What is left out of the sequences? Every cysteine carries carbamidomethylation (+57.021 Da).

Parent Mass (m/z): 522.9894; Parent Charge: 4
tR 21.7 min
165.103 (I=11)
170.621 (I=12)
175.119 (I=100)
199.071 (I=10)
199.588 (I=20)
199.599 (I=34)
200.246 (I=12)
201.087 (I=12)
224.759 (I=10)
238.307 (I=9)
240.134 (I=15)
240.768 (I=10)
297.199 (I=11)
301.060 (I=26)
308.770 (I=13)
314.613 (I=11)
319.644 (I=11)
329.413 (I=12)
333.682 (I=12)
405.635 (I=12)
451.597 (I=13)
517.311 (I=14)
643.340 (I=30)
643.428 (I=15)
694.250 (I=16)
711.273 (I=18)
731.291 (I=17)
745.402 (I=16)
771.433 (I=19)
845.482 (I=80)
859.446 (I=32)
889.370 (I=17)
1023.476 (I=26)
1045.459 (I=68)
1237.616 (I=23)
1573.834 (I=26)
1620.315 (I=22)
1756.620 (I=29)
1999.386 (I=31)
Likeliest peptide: TNNHEDINEYNNNDVKR 90%
Calculated mass: 2087.9257 Da | Share of listed intensity explained: 23% | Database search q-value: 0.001 | Neutral mass: 2087.928 Da | Residues whose order the peaks leave open: T1-D6, I7-Y10, D14-K16
Assignments: 175.12 (y1), 199.07 (b2-NH3), 517.31 (y4), 694.25 (b6-NH3), 711.27 (b6), 745.40 (y6), 859.45 (y7)

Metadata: The sample is from Schistosoma mansoni. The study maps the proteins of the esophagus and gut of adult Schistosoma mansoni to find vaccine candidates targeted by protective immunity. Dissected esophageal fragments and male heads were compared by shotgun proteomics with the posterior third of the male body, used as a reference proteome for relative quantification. Sample details: material: esophageal fragment; time: adult, 45 days after mouse infection. Digestion: trypsin.